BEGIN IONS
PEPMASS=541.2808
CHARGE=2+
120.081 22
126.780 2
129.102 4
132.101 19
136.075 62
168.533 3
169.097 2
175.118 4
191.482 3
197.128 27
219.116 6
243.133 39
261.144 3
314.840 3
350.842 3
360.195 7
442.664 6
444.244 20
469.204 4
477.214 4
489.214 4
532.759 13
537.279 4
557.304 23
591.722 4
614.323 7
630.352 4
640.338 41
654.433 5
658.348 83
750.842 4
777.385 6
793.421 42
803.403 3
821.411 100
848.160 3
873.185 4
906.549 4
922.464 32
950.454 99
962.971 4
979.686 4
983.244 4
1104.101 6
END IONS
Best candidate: RAISETYEI
Chance of being right: 98%
PTMs: none | Formula: C47H76N12O17 | Calculated monoisotopic mass: 1080.5451 Da | Error: +1.8 ppm | Intensity explained: 76% | From protein: Small ribosomal subunit protein uS3m (RPS3, Q95749) | Species: Arabidopsis thaliana | Order not fixed by the main ion series: R1-E5
Assignments: 821.411 [b(7)]; 950.454 [b(8)]; 658.348 [b(6)]; 136.075 [imm. Y]; 793.421 [a(7)]; 640.338 [b(6)-H2O]; 243.133 [y(2)-H2O]; 922.464 [a(8)]; 557.304 [b(5)]; 132.101 [y(1)]; 532.759 [precursor-NH3++]; 630.352 [a(6)]; 803.403 [b(7)-H2O]; 261.144 [y(2)]

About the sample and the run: Species of origin: Arabidopsis thaliana. The peptides come from proteins digested with trypsin. Tandem mass spectra were obtained on Q Exactive. Peaks come from MaxQuant's processed lists, in which most multiply charged fragments are given as 1+.